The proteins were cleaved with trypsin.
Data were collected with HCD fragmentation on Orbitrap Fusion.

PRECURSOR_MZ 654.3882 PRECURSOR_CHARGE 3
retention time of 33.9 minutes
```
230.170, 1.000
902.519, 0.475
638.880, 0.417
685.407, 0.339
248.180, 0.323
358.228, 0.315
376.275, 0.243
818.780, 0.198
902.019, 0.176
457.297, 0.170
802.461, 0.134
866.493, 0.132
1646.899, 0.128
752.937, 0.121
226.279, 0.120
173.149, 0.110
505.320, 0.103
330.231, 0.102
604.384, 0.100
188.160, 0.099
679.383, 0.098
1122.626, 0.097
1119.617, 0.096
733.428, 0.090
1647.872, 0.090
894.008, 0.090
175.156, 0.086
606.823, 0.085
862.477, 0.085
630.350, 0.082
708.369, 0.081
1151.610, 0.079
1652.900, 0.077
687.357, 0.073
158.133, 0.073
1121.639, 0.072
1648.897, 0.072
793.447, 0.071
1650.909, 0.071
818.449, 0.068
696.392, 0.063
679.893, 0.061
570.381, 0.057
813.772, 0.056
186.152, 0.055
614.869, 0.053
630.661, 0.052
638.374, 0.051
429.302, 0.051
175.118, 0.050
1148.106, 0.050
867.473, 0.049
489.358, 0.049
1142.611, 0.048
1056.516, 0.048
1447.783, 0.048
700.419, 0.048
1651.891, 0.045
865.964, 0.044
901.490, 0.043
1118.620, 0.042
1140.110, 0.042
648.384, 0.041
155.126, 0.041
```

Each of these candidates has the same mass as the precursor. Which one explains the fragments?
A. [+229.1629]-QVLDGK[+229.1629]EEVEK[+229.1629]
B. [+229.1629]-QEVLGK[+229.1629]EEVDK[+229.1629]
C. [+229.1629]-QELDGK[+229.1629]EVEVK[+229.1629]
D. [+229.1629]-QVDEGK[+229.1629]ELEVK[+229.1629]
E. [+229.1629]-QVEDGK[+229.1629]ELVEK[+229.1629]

A, that is, [+229.1629]-QVLDGK[+229.1629]EEVEK[+229.1629].

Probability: 0.99
Annotated peaks: cleaved tag at 230.170 | y7++ at 638.880 | b4 at 685.407 | b1 at 358.228 | y1 at 376.275 | b2 at 457.297 | y10++ at 802.461 | y9++ at 752.937 | y2 at 505.320 | a1 at 330.231 | y3 at 604.384 | b8++ at 679.383 | y4 at 733.428 | y5 at 862.477 | b10++ at 793.447 | y8++ at 696.392 | b3 at 570.381 | b7++ at 614.869 | a2 at 429.302 | precursor-H2O+++ at 648.384